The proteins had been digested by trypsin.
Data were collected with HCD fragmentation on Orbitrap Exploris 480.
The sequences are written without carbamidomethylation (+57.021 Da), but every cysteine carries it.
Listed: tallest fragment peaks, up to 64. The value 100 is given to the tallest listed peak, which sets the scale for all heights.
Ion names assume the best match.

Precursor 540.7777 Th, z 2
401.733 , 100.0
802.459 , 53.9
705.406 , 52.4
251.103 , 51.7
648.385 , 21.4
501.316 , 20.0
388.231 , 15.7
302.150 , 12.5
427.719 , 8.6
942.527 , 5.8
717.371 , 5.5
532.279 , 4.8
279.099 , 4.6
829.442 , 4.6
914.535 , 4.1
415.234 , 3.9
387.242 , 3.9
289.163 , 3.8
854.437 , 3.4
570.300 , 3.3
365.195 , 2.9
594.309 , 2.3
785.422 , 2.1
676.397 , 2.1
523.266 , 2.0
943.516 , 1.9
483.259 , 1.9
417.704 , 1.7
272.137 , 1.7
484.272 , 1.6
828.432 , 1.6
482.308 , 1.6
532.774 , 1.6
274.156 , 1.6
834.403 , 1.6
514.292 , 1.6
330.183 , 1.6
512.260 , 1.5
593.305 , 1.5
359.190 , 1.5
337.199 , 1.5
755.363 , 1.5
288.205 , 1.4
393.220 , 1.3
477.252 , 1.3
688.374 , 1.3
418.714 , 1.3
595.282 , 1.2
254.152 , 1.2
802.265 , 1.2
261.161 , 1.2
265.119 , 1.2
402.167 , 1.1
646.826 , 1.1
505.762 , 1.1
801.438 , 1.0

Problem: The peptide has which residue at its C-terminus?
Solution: Arginine, symbol R.

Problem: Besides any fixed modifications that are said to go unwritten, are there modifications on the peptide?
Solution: No.

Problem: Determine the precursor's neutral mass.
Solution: The calculation (m/z − 1.00728) × 2 returns 1079.541 Da.

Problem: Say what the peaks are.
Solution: 289.163 (y2 +NR) | 388.231 (y3 +V) | 501.316 (y4 +I) | 648.385 (y5 +F) | 705.406 (y6 +G) | 802.459 (y7 +P) | 401.733 (y7 2+) | 279.099 (b2 +DY) | 272.137 (y2-NH3) | 688.374 (y6-NH3) | 393.220 (y7-NH3 2+) | 251.103 (a2) | 261.161 (FI internal) | 302.150 (PGF internal) | 415.234 (PGFI internal)

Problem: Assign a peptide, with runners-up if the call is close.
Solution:
1. DYPGFIVNR	secure

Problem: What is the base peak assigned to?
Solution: m/z 401.733 is due to y7 2+, that is, the last 7 residues (PGFIVNR), charge 2+.

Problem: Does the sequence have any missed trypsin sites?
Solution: The peptide contains none.

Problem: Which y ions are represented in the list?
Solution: y2, y3, y4, y5, y6 and y7.

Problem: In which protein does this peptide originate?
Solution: 3-hydroxybutyryl-CoA dehydrogenase (mmgB, Q1D5U1), residues 183 to 191.